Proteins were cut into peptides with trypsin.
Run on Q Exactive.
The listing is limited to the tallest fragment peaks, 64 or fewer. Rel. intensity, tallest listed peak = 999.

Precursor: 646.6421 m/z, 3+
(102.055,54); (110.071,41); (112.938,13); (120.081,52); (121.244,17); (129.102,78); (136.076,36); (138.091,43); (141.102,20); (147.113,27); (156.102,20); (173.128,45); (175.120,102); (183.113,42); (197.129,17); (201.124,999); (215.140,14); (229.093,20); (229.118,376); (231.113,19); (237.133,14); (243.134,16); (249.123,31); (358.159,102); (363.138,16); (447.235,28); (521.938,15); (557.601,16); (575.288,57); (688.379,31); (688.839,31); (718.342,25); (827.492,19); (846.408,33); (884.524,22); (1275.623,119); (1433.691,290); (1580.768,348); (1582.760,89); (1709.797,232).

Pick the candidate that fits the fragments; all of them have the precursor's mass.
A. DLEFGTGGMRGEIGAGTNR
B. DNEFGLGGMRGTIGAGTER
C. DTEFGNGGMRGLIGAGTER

The answer is A.

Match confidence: near certain, 99%
Peak assignments: a2 = 201.124, b2 = 229.118, y16 = 1580.768, y15 = 1433.691, y17 = 1709.797, y13 = 1275.623, y1 = 175.120, b3 = 358.159, y6 = 575.288, Imm-E = 102.055, Imm-F = 120.081, y17-H2O 2+ = 846.408, y7 = 688.379, y14 2+ = 688.839, y4 = 447.235, internal LE = 243.134, internal LE-CO = 215.140